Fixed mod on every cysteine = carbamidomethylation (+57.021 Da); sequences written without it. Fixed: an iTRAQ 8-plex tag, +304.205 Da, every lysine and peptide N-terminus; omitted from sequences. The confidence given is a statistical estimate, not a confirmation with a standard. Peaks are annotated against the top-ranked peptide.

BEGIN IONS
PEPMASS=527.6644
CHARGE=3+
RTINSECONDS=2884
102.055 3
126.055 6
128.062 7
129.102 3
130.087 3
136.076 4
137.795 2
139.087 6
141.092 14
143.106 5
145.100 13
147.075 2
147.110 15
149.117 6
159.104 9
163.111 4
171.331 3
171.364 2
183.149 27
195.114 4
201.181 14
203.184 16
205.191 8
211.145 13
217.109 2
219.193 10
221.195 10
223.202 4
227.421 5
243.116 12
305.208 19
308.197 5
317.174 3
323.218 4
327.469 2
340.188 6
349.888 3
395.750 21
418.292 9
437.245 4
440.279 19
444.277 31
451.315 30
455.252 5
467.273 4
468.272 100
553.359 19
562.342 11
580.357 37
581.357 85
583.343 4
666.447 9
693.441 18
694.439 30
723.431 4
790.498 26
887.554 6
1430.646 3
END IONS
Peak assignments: 451.32 [y1 +K] | 580.36 [y2 +E] | 693.44 [y3 +L] | 790.50 [y4 +P] | 395.75 [y4++] | 887.55 [y5 +P] | 444.28 [y5++] | 468.27 [b1 +Y] | 581.36 [b2 +L] | 694.44 [b3 +L] | 562.34 [y2-H2O] | 440.28 [a1] | 553.36 [a2] | 666.45 [a3] | 183.15 [int(LP-CO)] | 195.11 [int(PP)] | 211.15 [int(LP)] | 308.20 [int(LPP)] | 340.19 [int(PLE)] | 102.06 [imm E] | 136.08 [imm Y] | 305.21 [cleaved tag]
Shortlist:
* YLLPPLEK	secure
Modified residues: only the fixed ones
Mass error: -5.4 ppm
Bond coverage: 7 of 7
Precursor neutral mass: 1579.971 Da
Residues the ladder does not order: none

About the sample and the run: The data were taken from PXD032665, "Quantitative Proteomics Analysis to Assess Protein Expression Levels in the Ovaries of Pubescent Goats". Source organism: Capra hircus. Sample conditions: strain: Anhui white goat; material: ovary; itraq mix: prepubertal and pubertal ovaries. enzyme=trypsin. Which instrument? Q Exactive HF.